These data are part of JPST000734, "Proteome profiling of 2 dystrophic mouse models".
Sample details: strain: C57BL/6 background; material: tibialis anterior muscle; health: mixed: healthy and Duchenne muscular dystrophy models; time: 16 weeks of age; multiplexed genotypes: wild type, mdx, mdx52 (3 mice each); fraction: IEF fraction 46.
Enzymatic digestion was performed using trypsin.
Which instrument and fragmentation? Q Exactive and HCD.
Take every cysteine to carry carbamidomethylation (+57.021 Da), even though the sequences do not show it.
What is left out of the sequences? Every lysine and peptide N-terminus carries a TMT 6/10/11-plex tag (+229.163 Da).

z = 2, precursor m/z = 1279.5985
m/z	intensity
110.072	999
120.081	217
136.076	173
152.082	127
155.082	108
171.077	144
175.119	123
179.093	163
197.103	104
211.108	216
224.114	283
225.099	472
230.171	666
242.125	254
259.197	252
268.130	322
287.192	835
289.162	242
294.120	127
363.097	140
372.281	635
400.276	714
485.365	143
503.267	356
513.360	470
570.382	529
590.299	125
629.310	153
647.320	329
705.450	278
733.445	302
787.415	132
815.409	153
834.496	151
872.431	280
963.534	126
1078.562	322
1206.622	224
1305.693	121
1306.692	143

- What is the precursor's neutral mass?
  From (m/z − 1.00728) × 2 we get 2557.182 Da.

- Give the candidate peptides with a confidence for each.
  GILGYTEDQVVSCDFNSNSHS
Probability correct: 90%

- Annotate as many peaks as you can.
  - immonium H, 110.072
- immonium F, 120.081
- immonium Y, 136.076
- y2-18, 225.099
- whole tag, 230.171
- a1, 259.197
- b1, 287.192
- internal SCD, 363.097
- a2, 372.281
- b2, 400.276
- a3, 485.365
- b3, 513.360
- b4, 570.382
- a5, 705.450
- b5, 733.445
- b6, 834.496
- b7, 963.534
- b8, 1078.562
- b9, 1206.622
- b10, 1305.693
- b10 isotope, 1306.692

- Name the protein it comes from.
  Glyceraldehyde-3-phosphate dehydrogenase (Gapdh, P16858), residues 270 to 290 (shared; other genes: 4).

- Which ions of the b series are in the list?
  b1, b2, b3, b4, b5, b6, b7, b8, b9 and b10.

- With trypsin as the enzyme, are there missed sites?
  No missed cleavages.